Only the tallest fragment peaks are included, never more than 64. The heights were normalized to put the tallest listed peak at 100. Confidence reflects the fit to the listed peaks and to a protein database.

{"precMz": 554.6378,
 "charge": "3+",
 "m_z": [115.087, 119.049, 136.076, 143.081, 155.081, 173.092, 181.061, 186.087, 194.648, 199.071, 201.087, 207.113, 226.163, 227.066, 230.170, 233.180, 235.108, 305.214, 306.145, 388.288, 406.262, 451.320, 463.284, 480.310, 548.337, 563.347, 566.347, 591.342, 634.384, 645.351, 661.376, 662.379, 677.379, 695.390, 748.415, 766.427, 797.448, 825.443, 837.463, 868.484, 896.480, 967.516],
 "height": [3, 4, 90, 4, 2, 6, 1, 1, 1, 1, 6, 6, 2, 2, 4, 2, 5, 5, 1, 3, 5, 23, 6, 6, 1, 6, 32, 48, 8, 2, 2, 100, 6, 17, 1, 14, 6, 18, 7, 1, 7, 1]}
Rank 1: [TMTpro]-TGQAYAAEDK[TMTpro] (firm)
Mods: a TMTpro tag on the N-terminus and a TMTpro tag on K10 | Chemical formula: C60[13C]14H118N14[15N]4O24 | Precursor mass error: -0.1 ppm | Bonds covered: 9 of 9 | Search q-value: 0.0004 | Protein match: Blood vessel epicardial substance (BVES, A0A9F2MYN1) | Taxon: Python bivittatus | Observed mass: 1660.892 Da
Peak assignments:
* 115.087 = internal AA-28
* 136.076 = imm. Y
* 143.081 = internal AA
* 173.092 = internal AE-28
* 186.087 = internal GQ
* 201.087 = internal AE
* 207.113 = internal AY-28
* 226.163 = y1(2+)
* 235.108 = internal AY
* 305.214 = tag ion
* 306.145 = internal AYA
* 406.262 = b1
* 451.320 = y1
* 463.284 = b2
* 548.337 = y2-18
* 563.347 = a3
* 566.347 = y2
* 591.342 = b3
* 634.384 = a4
* 645.351 = b4-17
* 662.379 = b4
* 677.379 = y3-18
* 695.390 = y3
* 748.415 = y4-18
* 766.427 = y4
* 797.448 = a5
* 825.443 = b5
* 837.463 = y5
* 868.484 = a6
* 896.480 = b6
* 967.516 = b7

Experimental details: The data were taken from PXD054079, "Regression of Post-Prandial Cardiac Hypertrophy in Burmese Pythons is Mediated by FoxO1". Species: Python bivittatus. Recorded for this sample: material: heart ventricle tissue; mixed: pooled feeding timepoints (TMT multiplex). enzyme=trypsin. The instrument in this experiment was Q Exactive HF-X. These are deconvoluted peaks, so an ion of higher charge, the precursor included, can appear at its 1+ m/z.